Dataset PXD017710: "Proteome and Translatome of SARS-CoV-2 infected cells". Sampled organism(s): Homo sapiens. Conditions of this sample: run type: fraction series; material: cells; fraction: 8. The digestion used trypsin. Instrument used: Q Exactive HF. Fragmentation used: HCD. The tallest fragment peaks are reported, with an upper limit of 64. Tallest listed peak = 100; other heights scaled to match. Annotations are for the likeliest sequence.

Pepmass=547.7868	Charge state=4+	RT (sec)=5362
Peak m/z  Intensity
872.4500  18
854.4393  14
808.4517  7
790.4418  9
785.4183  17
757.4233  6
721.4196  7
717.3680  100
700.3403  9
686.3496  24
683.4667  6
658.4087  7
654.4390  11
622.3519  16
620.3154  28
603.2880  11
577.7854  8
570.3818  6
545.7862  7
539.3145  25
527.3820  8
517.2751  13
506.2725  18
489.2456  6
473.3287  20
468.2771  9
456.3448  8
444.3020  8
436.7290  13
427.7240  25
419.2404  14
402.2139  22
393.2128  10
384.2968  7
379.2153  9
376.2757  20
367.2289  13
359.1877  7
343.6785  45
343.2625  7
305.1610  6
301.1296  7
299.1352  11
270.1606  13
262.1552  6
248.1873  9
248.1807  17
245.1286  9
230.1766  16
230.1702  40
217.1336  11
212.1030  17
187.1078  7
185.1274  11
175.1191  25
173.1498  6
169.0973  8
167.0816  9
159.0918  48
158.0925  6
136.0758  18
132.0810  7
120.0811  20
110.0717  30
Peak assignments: 175.1191: y1+ | 419.2404: y3+ | 506.2725: y4+ | 620.3154: y5+ | 717.3680: y6+ | 359.1877: y6++ | 367.2289: b1+ | 468.2771: b2+ | 539.3145: b3+ | 270.1606: b3++ | 686.3496: b4+ | 343.6785: b4++ | 785.4183: b5+ | 393.2128: b5++ | 872.4500: b6+ | 436.7290: b6++ | 158.0925: y1-NH3+ | 305.1610: y2-NH3+ | 402.2139: y3-NH3+ | 489.2456: y4-NH3+ | 245.1286: y4-NH3++ | 603.2880: y5-NH3+ | 700.3403: y6-NH3+ | 622.3519: b4-CH4SO+ | 721.4196: b5-CH4SO+ | 808.4517: b6-CH4SO+ | 854.4393: b6-H2O+ | 427.7240: b6-H2O++ | 577.7854: b9-H2O++ | 757.4233: a5+ | 169.0973: internal-VS-H2O | 187.1078: internal-VS | 212.1030: internal-PN | 299.1352: internal-PNS | 301.1296: internal-WGG | 110.0717: imm. H | 120.0811: imm. F | 159.0918: imm. W | 230.1702: cleaved tag
Sequence: (tmt)-HTAM(ox)VSWGGVSIPNSPFR [99%]
Molecular formula: C95[13C]4H151N26[15N]O27S; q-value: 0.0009; Order taken from the database: W7-I12, P16-F17